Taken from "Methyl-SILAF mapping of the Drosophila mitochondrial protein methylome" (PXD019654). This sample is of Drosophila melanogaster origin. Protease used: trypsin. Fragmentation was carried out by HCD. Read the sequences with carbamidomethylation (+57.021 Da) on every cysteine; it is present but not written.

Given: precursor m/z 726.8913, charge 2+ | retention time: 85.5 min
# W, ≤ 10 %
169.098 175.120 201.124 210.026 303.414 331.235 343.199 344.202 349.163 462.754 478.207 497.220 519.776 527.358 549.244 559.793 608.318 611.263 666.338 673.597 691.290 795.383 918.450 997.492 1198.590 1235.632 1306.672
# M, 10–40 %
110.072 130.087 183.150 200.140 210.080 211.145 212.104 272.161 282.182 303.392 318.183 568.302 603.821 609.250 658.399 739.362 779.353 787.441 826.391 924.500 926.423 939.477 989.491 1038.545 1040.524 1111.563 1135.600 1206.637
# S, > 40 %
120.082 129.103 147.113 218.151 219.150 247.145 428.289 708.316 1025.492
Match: FVAPNHEMVPLAK - very strong, 99%
Modifications: none
Molecular formula: C67H105N17O17S
Cleavages seen: 11 of 12
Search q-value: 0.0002
Organism: Drosophila melanogaster
Neutral mass: 1451.768 Da
Order taken from the database: F1-V2
Peak assignments: 147.113 y_1, 218.151 y_2, 331.235 y_3, 428.289 y_4, 527.358 y_5, 658.399 y_6, 787.441 y_7, 924.500 y_8, 462.754 y_8++, 1038.545 y_9, 519.776 y_9++, 1135.600 y_10, 568.302 y_10++, 1206.637 y_11, 603.821 y_11++, 247.145 b_2, 318.183 b_3, 666.338 b_6, 795.383 b_7, 926.423 b_8, 1025.492 b_9, 1235.632 b_11, 1306.672 b_12, 129.103 y_1-H2O, 130.087 y_1-NH3, 200.140 y_2-H2O, 201.124 y_2-NH3, 559.793 y_10-NH3++, 219.150 a_2, 997.492 a_9, 169.098 int AP, 183.150 int PL-CO, 211.145 int PL, 212.104 int PN, 282.182 int PLA, 349.163 int PNH, 478.207 int PNHE, 497.220 int HEMV, 609.250 int PNHEM, 708.316 int PNHEMV, 110.072 imm H, 120.082 imm F
Further peaks fit a co-eluting peptide: AGAGSATLSMAYAGAR/2 at m/z 727.86, with 175.120 y_1, 608.318 y_6, 739.362 y_7, 826.391 y_8, 939.477 y_9, 1040.524 y_10, 1111.563 y_11, 1198.590 y_12